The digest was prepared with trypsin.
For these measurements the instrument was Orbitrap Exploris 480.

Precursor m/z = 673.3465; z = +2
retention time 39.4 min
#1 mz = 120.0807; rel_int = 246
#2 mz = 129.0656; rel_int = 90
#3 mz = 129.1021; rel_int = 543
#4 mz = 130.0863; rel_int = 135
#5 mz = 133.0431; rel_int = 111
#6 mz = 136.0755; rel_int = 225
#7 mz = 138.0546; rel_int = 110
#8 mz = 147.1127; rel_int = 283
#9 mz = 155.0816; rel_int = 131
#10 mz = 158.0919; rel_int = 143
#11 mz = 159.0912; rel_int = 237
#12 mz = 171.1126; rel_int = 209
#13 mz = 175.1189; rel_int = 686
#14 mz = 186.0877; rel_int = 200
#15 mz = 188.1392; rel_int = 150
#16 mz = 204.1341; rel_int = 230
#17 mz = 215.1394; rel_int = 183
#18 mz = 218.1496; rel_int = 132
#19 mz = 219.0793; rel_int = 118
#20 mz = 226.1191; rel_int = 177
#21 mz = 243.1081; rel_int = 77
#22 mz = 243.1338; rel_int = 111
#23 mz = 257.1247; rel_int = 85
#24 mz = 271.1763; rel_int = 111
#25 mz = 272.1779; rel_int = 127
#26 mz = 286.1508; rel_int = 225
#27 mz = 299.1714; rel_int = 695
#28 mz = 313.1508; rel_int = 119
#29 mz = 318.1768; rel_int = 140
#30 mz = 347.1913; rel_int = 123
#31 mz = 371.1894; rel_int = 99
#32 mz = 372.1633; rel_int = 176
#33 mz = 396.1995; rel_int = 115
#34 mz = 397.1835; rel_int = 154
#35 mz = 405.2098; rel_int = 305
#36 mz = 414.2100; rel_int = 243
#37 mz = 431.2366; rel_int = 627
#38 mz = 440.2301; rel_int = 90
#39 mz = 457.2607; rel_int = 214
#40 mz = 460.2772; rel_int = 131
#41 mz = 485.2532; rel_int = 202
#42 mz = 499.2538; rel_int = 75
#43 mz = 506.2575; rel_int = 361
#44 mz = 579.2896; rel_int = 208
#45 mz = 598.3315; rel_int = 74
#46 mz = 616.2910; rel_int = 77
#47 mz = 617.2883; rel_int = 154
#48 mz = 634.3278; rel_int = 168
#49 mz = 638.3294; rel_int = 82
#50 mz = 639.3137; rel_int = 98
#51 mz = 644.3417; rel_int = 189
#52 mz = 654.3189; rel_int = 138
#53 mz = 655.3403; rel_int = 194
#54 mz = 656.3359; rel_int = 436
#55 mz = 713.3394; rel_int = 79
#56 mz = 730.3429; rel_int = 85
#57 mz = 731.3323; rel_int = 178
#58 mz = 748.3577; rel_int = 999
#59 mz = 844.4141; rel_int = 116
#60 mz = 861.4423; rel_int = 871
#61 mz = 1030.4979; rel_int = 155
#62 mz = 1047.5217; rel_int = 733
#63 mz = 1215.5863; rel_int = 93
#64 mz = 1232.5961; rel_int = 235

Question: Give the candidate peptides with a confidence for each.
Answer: IGQWLNQTSNGK - 0.99

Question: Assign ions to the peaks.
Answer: 748.3577 y7, 861.4423 y8, 1047.5217 y9, 299.1714 b3, 129.1021 y1-H2O, 506.2575 y5, 405.2098 y4, 147.1127 y1, 414.2100 internal WLN, 159.0912 imm. W, 1232.5961 y11, 204.1341 y2, 171.1126 b2, 579.2896 y10-H2O^2+, 485.2532 b4, 186.0877 internal GQ, 731.3323 y7-NH3, 372.1633 internal GQW, 1030.4979 y9-NH3, 617.2883 y6-NH3, 158.0919 internal GQ-CO, 318.1768 y3, 130.0863 y1-NH3, 844.4141 y8-NH3, 271.1763 a3, 730.3429 y7-H2O, 243.1081 internal NQ, 598.3315 b5

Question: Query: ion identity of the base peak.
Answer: m/z 748.3577 is y7: the last 7 residues (NQTSNGK), charge 1+.